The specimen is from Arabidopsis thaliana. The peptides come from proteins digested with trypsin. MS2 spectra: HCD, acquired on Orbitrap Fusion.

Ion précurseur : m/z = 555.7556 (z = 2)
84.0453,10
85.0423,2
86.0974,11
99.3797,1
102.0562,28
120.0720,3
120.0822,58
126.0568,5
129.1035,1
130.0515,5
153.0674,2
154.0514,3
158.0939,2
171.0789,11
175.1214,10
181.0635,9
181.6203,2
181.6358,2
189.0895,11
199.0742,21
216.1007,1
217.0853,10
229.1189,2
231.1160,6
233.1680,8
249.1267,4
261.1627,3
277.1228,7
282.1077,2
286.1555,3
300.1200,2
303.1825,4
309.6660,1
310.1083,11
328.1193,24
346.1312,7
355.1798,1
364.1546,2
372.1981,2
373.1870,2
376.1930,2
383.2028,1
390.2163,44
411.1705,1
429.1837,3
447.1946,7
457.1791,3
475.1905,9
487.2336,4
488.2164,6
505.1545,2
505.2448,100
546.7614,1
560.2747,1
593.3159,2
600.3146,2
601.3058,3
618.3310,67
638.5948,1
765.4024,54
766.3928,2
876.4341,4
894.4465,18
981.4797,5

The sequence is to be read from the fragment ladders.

The precursor sits at m/z 555.7556 with charge 2+, so the neutral mass is 1109.497 Da.

y series, C-terminal end first, starting from the mass of water plus a proton (19.018):
y1 175.1214: +156.1036 = R
y2 303.1825: +128.0611 = Q
y3 390.2163: +87.0338 = S
y4 505.2448: +115.0285 = D
y5 618.3310: +113.0862 = L/I
y6 765.4024: +147.0714 = F
y7 894.4465: +129.0441 = E
y8 981.4797: +87.0332 = S
Step from the final y ion to the whole peptide (MH+): 129.02 = E

We read the b series from the N-terminus, starting from a proton (1.007):
b2 217.0853: +216.0780 = a gap (could be C + L/I, or D + T, or E + S, in either order)
b3 346.1312: +129.0459 = E

The matched sequence, ESEFIDSQR, has a theoretical mass of 1109.499 Da. The steps do not tell L from I, so the letters chosen there are not shown by the ladders.

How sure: 99%
What each peak is: 84.05 [imm(E-H2O)] | 86.10 [imm(L/I)] | 102.06 [a1] | 120.08 [imm(F)] | 158.09 [y1-NH3] | 175.12 [y1] | 189.09 [a2] | 199.07 [b2-H2O] | 216.10 [internal SQ] | 217.09 [b2] | 233.17 [internal FI-CO] | 249.13 [internal EF-CO] | 261.16 [internal FI] | 277.12 [internal EF] | 286.16 [y2-NH3] | 303.18 [y2] | 309.67 [y5++] | 328.12 [b3-H2O] | 346.13 [b3] | 364.15 [internal SEF] | 373.19 [y3-NH3] | 376.19 [internal FID] | 383.20 [y6++] | 390.22 [y3] | 475.19 [b4-H2O] | 487.23 [y4-H2O] | 488.22 [y4-NH3] | 505.24 [y4] | 546.76 [prec-H2O++] | 600.31 [y5-H2O] | 601.31 [y5-NH3] | 618.33 [y5] | 765.40 [y6] | 876.43 [y7-H2O] | 894.45 [y7] | 981.48 [y8]